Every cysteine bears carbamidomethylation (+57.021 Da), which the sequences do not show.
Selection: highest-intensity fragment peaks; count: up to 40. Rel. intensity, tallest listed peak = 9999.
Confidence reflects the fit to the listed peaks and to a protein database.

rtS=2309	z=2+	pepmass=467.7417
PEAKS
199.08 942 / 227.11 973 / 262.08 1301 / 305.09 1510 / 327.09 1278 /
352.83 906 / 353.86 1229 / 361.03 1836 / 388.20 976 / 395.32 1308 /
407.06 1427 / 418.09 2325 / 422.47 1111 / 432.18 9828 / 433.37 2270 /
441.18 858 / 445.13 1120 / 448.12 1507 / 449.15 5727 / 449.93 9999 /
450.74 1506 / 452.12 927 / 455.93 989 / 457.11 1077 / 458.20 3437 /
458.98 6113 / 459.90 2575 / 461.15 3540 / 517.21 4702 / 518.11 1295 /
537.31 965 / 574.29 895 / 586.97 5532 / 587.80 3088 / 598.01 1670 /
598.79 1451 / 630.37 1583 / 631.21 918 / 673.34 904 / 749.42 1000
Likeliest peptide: SGCIGVVSR - 99%
Mods: only the fixed ones
Formula: C37H67N13O13S
Calculated mass: 933.4702 Da
Precursor error: -1.4 ppm
Explained intensity: 25%
Bonds covered: 4 of 8
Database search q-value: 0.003
Peaks accounted for: {"y2+": 262.08, "b3+": 305.09, "y3+": 361.03, "b4+": 418.09, "b5-H2O+": 457.11, "parent-H2O++": 458.98, "y5+": 517.21, "y5+ M+1": 518.11, "b6+": 574.29, "y6+": 630.37, "b7+": 673.34}

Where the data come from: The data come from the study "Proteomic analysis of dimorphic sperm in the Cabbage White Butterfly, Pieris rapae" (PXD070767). The sample derives from Pieris rapae rapae. Sperm from ejaculatory duct separated by panning in PBS with protease inhibitor, pelleted; tryptic peptides on 50 cm PepMap C18, 240 min gradient, Orbitrap Fusion Lumos DDA positive mode, CID MS2; label-free quantification in Proteome Discoverer 2.4. Experimental condition: health: wild-caught adult male. Cleaved with trypsin. Fragmentation by CID; spectra measured on Orbitrap Fusion Lumos. Fragment m/z values are accurate only to about 0.5.